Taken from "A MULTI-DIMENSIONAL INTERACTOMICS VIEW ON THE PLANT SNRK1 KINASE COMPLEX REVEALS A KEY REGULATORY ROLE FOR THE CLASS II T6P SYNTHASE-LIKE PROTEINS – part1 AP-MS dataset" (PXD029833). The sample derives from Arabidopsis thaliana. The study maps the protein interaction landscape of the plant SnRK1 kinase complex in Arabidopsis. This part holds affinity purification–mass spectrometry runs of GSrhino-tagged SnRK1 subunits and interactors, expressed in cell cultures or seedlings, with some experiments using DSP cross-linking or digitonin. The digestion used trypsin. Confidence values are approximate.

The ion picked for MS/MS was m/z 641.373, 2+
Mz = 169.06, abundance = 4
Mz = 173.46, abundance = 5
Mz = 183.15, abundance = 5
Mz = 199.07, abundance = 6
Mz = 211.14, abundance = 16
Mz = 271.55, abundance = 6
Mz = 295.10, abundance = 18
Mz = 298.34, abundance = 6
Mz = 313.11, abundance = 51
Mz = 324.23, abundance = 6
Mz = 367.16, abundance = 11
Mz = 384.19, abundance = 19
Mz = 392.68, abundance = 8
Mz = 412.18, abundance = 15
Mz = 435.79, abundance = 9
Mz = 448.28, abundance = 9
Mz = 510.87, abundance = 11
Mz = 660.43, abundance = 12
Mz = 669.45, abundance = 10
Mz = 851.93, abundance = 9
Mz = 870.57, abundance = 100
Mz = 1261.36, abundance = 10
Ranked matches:
  (-17.03)-QSNVPLLVTLSK (90%)
Modified residues: cyclisation to pyroglutamate on the N-terminus | Bond coverage: 5 of 11 | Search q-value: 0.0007 | Order taken from the database: Q1-S2, P5-L6, L7-V8, T9-K12
Peak assignments:
Mz = 169.06, abundance = 4, id = unknown
Mz = 173.46, abundance = 5, id = unknown
Mz = 183.15, abundance = 5, id = PL-CO internal
Mz = 199.07, abundance = 6, id = b2
Mz = 211.14, abundance = 16, id = PL internal
Mz = 271.55, abundance = 6, id = unknown
Mz = 295.10, abundance = 18, id = b3-H2O
Mz = 298.34, abundance = 6, id = unknown
Mz = 313.11, abundance = 51, id = b3
Mz = 324.23, abundance = 6, id = unknown
Mz = 367.16, abundance = 11, id = unknown
Mz = 384.19, abundance = 19, id = a4
Mz = 392.68, abundance = 8, id = unknown
Mz = 412.18, abundance = 15, id = b4
Mz = 435.79, abundance = 9, id = y8 2+
Mz = 448.28, abundance = 9, id = y4
Mz = 510.87, abundance = 11, id = unknown
Mz = 660.43, abundance = 12, id = y6
Mz = 669.45, abundance = 10, id = unknown
Mz = 851.93, abundance = 9, id = unknown
Mz = 870.57, abundance = 100, id = y8
Mz = 1261.36, abundance = 10, id = unknown